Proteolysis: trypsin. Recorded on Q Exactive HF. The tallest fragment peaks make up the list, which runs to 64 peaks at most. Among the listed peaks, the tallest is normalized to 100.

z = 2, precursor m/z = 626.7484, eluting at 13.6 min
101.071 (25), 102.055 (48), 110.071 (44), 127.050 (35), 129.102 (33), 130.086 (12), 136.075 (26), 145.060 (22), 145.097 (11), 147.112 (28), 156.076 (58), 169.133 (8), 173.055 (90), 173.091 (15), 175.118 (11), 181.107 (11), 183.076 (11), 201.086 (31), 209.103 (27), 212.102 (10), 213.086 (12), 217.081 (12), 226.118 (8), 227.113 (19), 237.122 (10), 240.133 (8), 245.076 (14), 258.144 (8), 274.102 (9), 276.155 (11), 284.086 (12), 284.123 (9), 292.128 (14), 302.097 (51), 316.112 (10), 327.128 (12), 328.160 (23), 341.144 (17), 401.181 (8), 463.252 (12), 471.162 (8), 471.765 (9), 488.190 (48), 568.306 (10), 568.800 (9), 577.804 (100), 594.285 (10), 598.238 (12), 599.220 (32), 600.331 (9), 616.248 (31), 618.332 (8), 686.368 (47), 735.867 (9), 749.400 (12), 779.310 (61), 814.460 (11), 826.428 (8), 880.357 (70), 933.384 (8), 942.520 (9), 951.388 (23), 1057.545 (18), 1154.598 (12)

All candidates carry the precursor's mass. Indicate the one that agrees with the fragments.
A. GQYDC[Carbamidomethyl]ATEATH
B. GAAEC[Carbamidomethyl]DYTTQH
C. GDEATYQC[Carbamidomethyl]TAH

C (GDEATYQC[Carbamidomethyl]TAH).

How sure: 0.99
Assignments: 101.071 is imm(Q); 102.055 is imm(E); 110.071 is imm(H); 136.075 is imm(Y); 145.060 is a2; 145.097 is AT-CO internal; 156.076 is y1; 173.055 is b2; 173.091 is AT internal; 183.076 is EA-H2O internal; 201.086 is EA internal; 209.103 is y2-H2O; 217.081 is DE-CO internal; 227.113 is y2; 245.076 is DE internal; 274.102 is a3; 284.086 is b3-H2O; 292.128 is YQ internal; 302.097 is b3; 316.112 is DEA internal; 328.160 is y3; 488.190 is y4; 598.238 is y10++; 599.220 is y5-NH3; 616.248 is y5; 779.310 is y6; 880.357 is y7; 933.384 is y8-H2O; 951.388 is y8